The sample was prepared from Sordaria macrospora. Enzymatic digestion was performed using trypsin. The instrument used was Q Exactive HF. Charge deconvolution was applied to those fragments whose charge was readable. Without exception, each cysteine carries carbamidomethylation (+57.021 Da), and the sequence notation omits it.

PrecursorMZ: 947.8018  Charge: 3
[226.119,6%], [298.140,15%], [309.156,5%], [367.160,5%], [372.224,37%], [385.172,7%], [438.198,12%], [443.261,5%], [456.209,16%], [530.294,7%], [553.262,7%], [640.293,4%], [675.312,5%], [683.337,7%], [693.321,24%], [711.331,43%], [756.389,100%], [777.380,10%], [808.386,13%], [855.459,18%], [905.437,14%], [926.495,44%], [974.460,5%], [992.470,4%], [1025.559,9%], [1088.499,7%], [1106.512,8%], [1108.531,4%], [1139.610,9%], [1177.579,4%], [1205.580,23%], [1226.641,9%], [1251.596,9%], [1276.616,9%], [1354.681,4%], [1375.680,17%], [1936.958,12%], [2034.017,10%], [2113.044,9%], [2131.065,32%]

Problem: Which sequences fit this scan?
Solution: PAESAPSAPPPPTTADQSNVAVPESAPQK (99%)

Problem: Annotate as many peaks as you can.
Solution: 226.119 is internal PQ, 298.140 is b3, 367.160 is b4-H2O, 372.224 is y3, 385.172 is b4, 438.198 is b5-H2O, 443.261 is y4, 456.209 is b5, 530.294 is y5, 553.262 is b6, 640.293 is b7, 683.337 is a8, 693.321 is b8-H2O, 711.331 is b8, 756.389 is y7, 808.386 is b9, 855.459 is y8, 905.437 is b10, 926.495 is y9, 1025.559 is y10, 1139.610 is y11, 1226.641 is y12, 1936.958 is y19, 2034.017 is y20, 2113.044 is y21-H2O, 2131.065 is y21

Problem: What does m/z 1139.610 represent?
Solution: The peak at m/z 1139.610 is the ion y11, which here means the last 11 residues (NVAVPESAPQK), charge 1+.

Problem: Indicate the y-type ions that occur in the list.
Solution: y3, y4, y5, y7, y8, y9, y10, y11, y12, y19, y20 and y21.

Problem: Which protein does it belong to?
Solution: Uncharacterized protein (SMACR_00137, A0A8S8ZMI0), residues 66 to 94.

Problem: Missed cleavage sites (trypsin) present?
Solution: None.